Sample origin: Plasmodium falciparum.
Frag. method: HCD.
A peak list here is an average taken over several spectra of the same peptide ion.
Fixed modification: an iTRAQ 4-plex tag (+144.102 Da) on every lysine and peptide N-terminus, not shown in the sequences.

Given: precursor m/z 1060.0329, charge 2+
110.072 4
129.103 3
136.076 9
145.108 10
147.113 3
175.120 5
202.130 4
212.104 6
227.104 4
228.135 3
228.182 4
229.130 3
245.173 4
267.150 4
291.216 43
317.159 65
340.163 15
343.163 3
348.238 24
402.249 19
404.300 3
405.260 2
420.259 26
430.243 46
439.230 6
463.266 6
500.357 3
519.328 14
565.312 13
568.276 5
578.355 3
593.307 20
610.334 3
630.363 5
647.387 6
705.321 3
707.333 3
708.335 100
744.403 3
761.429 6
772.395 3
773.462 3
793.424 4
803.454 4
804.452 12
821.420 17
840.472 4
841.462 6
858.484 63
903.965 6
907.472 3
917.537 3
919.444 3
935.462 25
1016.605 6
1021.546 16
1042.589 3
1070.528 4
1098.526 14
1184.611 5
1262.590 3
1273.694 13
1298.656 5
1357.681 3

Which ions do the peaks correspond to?
y1 = 291.216 | y2 = 420.259 | y3 = 519.328 | y4 = 647.387 | y5 = 761.429 | y6 = 858.484 | y7 = 1021.546 | y8 = 1184.611 | y9 = 1298.656 | b1 = 202.130 | b2 = 317.159 | b3 = 430.243 | b4 = 593.307 | b5 = 708.335 | b6 = 821.420 | b7 = 935.462 | b8 = 1098.526 | y4-NH3 = 630.363 | y5-NH3 = 744.403 | y6-H2O = 840.472 | y6-NH3 = 841.462 | a3 = 402.249 | a4 = 565.312 | a6 = 793.424 | a7 = 907.472 | a8 = 1070.528 | int(PN) = 212.104 | int(IN) = 228.135 | int(PNQ) = 340.163 | int(DIN) = 343.163 | int(PNQV) = 439.230 | int(PNQVE) = 568.276 | Y immonium = 136.076 | cleaved tag = 145.108

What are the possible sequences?
1) GDLYDINYYPNQVEK, probability 0.99

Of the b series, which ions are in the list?
b1, b2, b3, b4, b5, b6, b7 and b8.

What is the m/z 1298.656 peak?
The m/z 1298.656 peak is y9, meaning the last 9 residues (NYYPNQVEK), charge 1+.